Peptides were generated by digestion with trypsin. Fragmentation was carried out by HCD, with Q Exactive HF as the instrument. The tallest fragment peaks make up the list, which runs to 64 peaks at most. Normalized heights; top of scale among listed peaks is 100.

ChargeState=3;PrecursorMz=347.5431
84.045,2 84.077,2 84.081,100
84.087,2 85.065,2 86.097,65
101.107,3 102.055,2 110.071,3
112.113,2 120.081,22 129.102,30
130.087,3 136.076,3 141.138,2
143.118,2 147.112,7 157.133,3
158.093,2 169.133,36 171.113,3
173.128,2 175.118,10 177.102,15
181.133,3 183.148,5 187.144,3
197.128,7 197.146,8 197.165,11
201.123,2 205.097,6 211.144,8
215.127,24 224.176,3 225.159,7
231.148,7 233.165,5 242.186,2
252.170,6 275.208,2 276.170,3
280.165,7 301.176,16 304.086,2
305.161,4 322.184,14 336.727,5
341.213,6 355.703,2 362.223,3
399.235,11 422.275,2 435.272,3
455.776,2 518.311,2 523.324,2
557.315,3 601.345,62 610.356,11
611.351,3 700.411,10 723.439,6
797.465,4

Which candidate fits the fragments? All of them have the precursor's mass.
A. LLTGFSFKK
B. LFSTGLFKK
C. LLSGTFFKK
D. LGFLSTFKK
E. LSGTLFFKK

D
Totals of matched b and y ions: 3 for A, 3 for B, 3 for C, 8 for D and 4 for E.

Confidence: near certain
Matched peaks:
mz,ion
84.081,imm. K-NH3
86.097,imm. L/I
101.107,imm. K
120.081,imm. F
129.102,y1-H2O
130.087,y1-NH3
143.118,a2
147.112,y1
171.113,b2
275.208,y2
362.223,y6^2
422.275,y3
523.324,y4
610.356,y5
723.439,y6